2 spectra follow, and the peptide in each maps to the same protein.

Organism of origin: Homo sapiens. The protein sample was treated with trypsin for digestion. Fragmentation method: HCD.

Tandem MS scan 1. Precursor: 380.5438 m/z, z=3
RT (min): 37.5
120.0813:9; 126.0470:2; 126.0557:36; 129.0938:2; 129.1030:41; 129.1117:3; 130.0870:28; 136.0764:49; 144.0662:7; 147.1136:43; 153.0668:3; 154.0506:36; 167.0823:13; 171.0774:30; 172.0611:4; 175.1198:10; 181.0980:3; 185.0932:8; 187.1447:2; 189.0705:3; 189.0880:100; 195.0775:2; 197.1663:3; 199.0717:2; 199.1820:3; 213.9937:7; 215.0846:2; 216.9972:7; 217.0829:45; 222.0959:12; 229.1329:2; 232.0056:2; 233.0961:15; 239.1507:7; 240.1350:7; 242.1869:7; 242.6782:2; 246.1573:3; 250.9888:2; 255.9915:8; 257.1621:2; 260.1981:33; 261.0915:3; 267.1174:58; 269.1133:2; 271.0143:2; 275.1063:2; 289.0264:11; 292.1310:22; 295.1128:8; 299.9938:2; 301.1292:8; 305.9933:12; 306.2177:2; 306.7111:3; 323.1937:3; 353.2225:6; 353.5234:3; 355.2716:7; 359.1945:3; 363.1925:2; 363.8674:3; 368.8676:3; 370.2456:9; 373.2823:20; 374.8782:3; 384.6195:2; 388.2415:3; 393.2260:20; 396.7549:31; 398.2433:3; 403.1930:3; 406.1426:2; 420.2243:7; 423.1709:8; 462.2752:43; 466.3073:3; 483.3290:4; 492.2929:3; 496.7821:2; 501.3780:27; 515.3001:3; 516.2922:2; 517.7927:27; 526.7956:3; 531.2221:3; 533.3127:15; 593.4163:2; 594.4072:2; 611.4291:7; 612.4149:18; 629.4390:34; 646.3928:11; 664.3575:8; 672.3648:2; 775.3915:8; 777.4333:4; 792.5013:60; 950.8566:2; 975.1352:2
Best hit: SEMYQKLLK
Chance of being right: 0.99
Explained peaks: 147.1136 y1 | 260.1981 y2 | 373.2823 y3 | 187.1447 y3^2 | 501.3780 y4 | 629.4390 y5 | 792.5013 y6 | 396.7549 y6^2 | 462.2752 y7^2 | 526.7956 y8^2 | 217.0829 b2 | 129.1030 y1-H2O | 130.0870 y1-NH3 | 242.1869 y2-H2O | 355.2716 y3-H2O | 242.6782 y4-NH3^2 | 612.4149 y5-NH3 | 306.7111 y5-NH3^2 | 388.2415 y6-NH3^2 | 517.7927 y8-H2O^2 | 199.0717 b2-H2O | 189.0880 a2 | 233.0961 int(EM-CO) | 257.1621 int(QK) | 261.0915 int(EM) | 267.1174 int(MY-CO) | 292.1310 int(YQ) | 295.1128 int(MY) | 370.2456 int(QKL) | 420.2243 int(YQK) | 423.1709 int(MYQ) | 483.3290 int(QKLL) | 533.3127 int(YQKL) | 136.0764 immonium Y

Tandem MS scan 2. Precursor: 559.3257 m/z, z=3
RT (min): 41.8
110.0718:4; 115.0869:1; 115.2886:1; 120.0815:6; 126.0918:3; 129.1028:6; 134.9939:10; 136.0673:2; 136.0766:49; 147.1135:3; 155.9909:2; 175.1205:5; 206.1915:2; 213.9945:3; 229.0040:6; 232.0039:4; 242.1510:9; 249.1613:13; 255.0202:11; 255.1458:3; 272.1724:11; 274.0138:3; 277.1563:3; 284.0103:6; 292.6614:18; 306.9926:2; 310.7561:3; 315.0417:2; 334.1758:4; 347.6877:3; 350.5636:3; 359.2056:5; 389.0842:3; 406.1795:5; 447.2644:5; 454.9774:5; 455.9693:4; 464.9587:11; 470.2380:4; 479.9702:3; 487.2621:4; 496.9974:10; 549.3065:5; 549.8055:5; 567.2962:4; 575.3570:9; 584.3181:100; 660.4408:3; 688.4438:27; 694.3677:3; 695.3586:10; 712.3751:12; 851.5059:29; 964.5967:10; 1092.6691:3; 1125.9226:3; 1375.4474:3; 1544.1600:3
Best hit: [+42.0106]-KLYKIYIQPQSPR
Chance of being right: 0.95
Explained peaks: 175.1205 y1 | 272.1724 y2 | 359.2056 y3 | 487.2621 y4 | 584.3181 y5 | 292.6614 y5^2 | 712.3751 y6 | 447.2644 b3 | 575.3570 b4 | 688.4438 b5 | 851.5059 b6 | 964.5967 b7 | 255.1458 y2-NH3 | 470.2380 y4-NH3 | 567.2962 y5-NH3 | 694.3677 y6-H2O | 695.3586 y6-NH3 | 347.6877 y6-H2O^2 | 242.1510 int(IQ) | 249.1613 int(LY-CO) | 277.1563 int(LY) | 136.0766 immonium Y

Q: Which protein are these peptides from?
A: Regulator of G-protein signaling 13 (RGS13, O14921).

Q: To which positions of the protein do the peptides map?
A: KLYKIYIQPQSPR (85-97), SEMYQKLLK (143-151).

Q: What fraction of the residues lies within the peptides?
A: Coverage by residue: 22 of 159 (14%).